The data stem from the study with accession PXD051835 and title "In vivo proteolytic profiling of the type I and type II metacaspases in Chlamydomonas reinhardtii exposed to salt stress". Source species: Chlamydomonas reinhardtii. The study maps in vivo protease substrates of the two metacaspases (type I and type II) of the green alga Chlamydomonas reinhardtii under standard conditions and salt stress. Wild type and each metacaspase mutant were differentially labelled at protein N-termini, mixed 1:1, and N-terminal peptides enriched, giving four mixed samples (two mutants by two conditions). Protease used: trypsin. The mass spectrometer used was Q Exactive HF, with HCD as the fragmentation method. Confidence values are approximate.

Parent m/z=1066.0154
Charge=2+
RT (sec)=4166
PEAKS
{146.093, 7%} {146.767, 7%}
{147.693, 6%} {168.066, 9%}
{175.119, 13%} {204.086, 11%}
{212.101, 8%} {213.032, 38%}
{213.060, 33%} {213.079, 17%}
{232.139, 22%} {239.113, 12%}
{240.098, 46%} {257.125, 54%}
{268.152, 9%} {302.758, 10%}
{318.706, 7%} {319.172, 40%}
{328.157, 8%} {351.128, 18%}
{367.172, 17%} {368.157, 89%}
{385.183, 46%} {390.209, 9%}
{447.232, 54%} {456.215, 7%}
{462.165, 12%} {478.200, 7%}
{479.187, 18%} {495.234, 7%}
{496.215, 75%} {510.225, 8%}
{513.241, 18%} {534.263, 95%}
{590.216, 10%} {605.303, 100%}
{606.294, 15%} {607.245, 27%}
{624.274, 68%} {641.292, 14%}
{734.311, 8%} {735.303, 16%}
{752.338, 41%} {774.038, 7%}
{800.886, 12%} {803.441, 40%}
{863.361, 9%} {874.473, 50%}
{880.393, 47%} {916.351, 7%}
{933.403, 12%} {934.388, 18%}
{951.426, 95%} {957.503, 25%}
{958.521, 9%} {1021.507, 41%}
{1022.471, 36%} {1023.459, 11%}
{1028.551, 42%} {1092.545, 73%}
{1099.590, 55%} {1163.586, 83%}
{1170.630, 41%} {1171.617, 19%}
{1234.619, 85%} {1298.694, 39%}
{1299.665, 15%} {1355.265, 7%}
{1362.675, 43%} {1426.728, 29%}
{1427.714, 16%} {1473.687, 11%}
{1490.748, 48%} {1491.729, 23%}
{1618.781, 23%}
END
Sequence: QQQQQQQAAAM[+15.9949]AK[+70.0419]ASGASGR
Est. probability: 90%
Alternatives: none close
Mods: oxidation on M11 and butyrylation on K13 | Formula: C84H143N31O32S | Theoretical neutral mass: 2130.0236 Da | Explained intensity: 72% | Backbone bonds with an ion: 18 of 19 | Protein: Uncharacterized protein (CHLRE_09g400050v5, A0A2K3DCX4) | Location: 351-370 | Neutral mass: 2130.016 Da | Stretches of unproven order: none
Identified fragments:
175.119 → y1
232.139 → y2
319.172 → y3
390.209 → y4
447.232 → y5
534.263 → y6
605.303 → y7
803.441 → y8
874.473 → y9
1021.507 → y10
1092.545 → y11
1163.586 → y12
1234.619 → y13
1362.675 → y14
1490.748 → y15
1618.781 → y16
257.125 → b2
385.183 → b3
513.241 → b4
641.292 → b5
1028.551 → y11-CH4SO
1099.590 → y12-CH4SO
800.886 → y16-H2O++
239.113 → b2-H2O
240.098 → b2-NH3
367.172 → b3-H2O
368.157 → b3-NH3
495.234 → b4-H2O
496.215 → b4-NH3
624.274 → b5-NH3
752.338 → b6-NH3
880.393 → b7-NH3
951.426 → b8-NH3
1022.471 → b9-NH3